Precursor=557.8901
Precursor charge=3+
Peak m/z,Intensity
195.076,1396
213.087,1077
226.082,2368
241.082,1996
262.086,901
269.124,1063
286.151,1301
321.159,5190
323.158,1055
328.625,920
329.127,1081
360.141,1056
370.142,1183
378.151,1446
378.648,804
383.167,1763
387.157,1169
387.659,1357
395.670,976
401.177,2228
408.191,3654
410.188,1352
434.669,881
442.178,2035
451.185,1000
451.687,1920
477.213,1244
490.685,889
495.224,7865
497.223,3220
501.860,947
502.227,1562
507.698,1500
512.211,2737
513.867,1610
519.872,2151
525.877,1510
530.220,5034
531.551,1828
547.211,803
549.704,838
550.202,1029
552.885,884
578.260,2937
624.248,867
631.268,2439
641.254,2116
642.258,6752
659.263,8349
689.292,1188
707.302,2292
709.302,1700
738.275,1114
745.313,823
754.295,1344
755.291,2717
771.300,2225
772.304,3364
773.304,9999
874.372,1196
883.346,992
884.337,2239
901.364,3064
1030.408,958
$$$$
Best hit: ERDEENQEM[Oxidation]SSC[Propionamide]K, probability 75%
Explained peaks: 262.086 = int. SC[Propionamide]; 269.124 = b2-NH3; 286.151 = b2; 321.159 = y2; 378.151 = b6-H2O^2; 383.167 = b3-H2O; 387.157 = b6^2; 401.177 = b3; 408.191 = y3; 442.178 = b7-H2O^2; 451.185 = b7^2; 477.213 = y4-H2O; 495.224 = y4; 502.227 = a4; 512.211 = b4-H2O; 530.220 = b4; 578.260 = y5-CH4SO; 624.248 = y5-H2O; 631.268 = a5; 641.254 = b5-H2O; 642.258 = y5; 659.263 = b5; 707.302 = y6-CH4SO; 745.313 = a6; 755.291 = b6-H2O; 771.300 = y6; 773.304 = b6; 883.346 = b7-H2O; 884.337 = b7-NH3; 901.364 = b7; 1030.408 = b8

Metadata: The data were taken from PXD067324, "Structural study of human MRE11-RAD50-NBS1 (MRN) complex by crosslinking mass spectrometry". The analysed material came from Homo sapiens. Protein digestion was performed with trypsin. MS used: Orbitrap Exploris 480. Processing: isotope clusters collapsed and converted to charge 1; other peaks left as measured.